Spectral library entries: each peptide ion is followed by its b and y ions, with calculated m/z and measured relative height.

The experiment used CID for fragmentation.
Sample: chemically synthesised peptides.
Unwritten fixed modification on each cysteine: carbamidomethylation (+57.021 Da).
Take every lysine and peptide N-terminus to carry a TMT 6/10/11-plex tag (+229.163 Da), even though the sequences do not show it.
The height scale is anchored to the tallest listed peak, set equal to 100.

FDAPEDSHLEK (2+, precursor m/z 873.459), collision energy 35
	376.276 <17> [y1]
	377.239 <8> [b1]
	492.266 <87> [b2]
	505.318 <12> [y2]
	563.303 <22> [b3]
	564.762 <9> [b8++]
	592.311 <3> [y8++]
	618.402 <14> [y3]
	627.830 <4> [y9++]
	660.355 <2> [b4]
	685.825 <6> [b10++]
	755.461 <9> [y4]
	789.398 <15> [b5]
	842.493 <100> [y5]
	904.425 <64> [b6]
	957.520 <13> [y6]
	991.457 <5> [b7]
	1086.563 <2> [y7]
	1128.516 <6> [b8]
	1183.616 <39> [y8]
	1241.600 <6> [b9]
	1254.653 <42> [y9]
	1369.680 <7> [y10]
	1370.643 <14> [b10]

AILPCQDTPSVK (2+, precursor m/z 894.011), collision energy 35
	301.207 <16> [b1]
	376.276 <13> [y1]
	414.291 <40> [b2]
	475.344 <3> [y2]
	527.375 <61> [b3]
	562.376 <2> [y3]
	624.428 <1> [b4]
	630.826 <7> [y9++]
	659.429 <30> [y4]
	687.368 <4> [y10++]
	760.477 <56> [y5]
	784.459 <4> [b5]
	875.504 <8> [y6]
	912.517 <3> [b6]
	1003.562 <3> [y7]
	1027.544 <43> [b7]
	1128.592 <14> [b8]
	1163.593 <3> [y8]
	1260.646 <100> [y9]
	1312.677 <3> [b10]
	1373.730 <18> [y10]
	1411.745 <10> [b11]
	1486.814 <5> [y11]

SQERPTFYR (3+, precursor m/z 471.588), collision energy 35
	175.119 <18> [y1]
	317.202 <11> [b1]
	338.182 <7> [y2]
	365.706 <5> [b4++]
	414.232 <1> [b5++]
	420.230 <1> [y6++]
	445.261 <33> [b2]
	464.756 <6> [b6++]
	485.251 <17> [y3]
	538.290 <46> [b7++]
	574.303 <41> [b3]
	586.298 <15> [y4]
	619.822 <74> [b8++]
	683.351 <100> [y5]
	730.405 <1> [b4]
	1075.573 <1> [b7]

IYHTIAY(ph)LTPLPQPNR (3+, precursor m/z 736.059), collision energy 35
	306.167 <2> [y5++]
	322.192 <1> [b3++]
	343.254 <2> [b1]
	372.716 <7> [b4++]
	386.215 <11> [y3]
	411.235 <5> [y7++]
	429.258 <4> [b5++]
	461.759 <1> [y8++]
	464.776 <10> [b6++]
	506.318 <3> [b2]
	586.291 <62> [b7++]
	611.326 <42> [y5]
	642.833 <30> [b8++]
	643.377 <36> [b3]
	675.334 <15> [y11++]
	693.357 <65> [b9++]
	724.410 <12> [y6]
	741.883 <1> [b10++]
	744.424 <2> [b4]
	798.425 <18> [b11++]
	821.463 <100> [y7]
	857.508 <11> [b5]
	910.981 <10> [b13++]
	922.510 <24> [y8]
	928.545 <3> [b6]
	959.508 <1> [b14++]
	1035.595 <7> [y9]
	1171.575 <2> [b7]
	1278.624 <3> [y10]
	1284.659 <2> [b8]
	1349.661 <5> [y11]
	1385.707 <4> [b9]

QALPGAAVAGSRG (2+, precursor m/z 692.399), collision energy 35
	358.229 <27> [b1]
	376.194 <2> [y4]
	429.266 <49> [b2]
	447.231 <3> [y5]
	478.270 <2> [y11++]
	542.350 <93> [b3]
	546.299 <4> [y6]
	617.337 <7> [y7]
	639.403 <3> [b4]
	654.883 <69> [b12++]
	696.424 <2> [b5]
	745.395 <4> [y9]
	767.461 <6> [b6]
	838.498 <10> [b7]
	842.448 <100> [y10]
	937.567 <10> [b8]
	955.532 <19> [y11]
	1008.604 <6> [b9]
	1026.569 <28> [y12]
	1065.625 <2> [b10]
	1152.657 <1> [b11]

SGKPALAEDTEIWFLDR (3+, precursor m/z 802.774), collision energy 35
	290.146 <2> [y2]
	317.202 <1> [b1]
	366.244 <11> [b3++]
	374.224 <4> [b2]
	403.230 <2> [y3]
	414.771 <1> [b4++]
	450.289 <30> [b5++]
	489.756 <31> [y7++]
	506.831 <40> [b6++]
	542.350 <25> [b7++]
	550.298 <9> [y4]
	597.793 <2> [y9++]
	606.871 <41> [b8++]
	664.385 <88> [b9++]
	697.833 <6> [y11++]
	714.909 <13> [b10++]
	731.482 <16> [b3]
	736.378 <24> [y5]
	754.375 <4> [y12++]
	779.430 <100> [b11++]
	789.894 <3> [y13++]
	828.534 <1> [b4]
	835.972 <58> [b12++]
	838.420 <4> [y14++]
	849.462 <21> [y6]
	899.571 <4> [b5]
	929.012 <25> [b13++]
	978.504 <7> [y7]
	1002.546 <13> [b14++]
	1012.656 <3> [b6]
	1017.049 <2> [y15++]
	1045.560 <15> [y16++]
	1059.088 <6> [b15++]
	1079.552 <52> [y8]
	1083.693 <3> [b7]
	1116.601 <64> [b16++]
	1194.579 <15> [y9]
	1212.735 <2> [b8]
	1323.622 <9> [y10]
	1327.762 <2> [b9]
	1394.659 <13> [y11]
	1507.743 <3> [y12]
	1557.852 <1> [b11]
	1578.780 <1> [y13]
	1670.937 <1> [b12]
	1675.833 <6> [y14]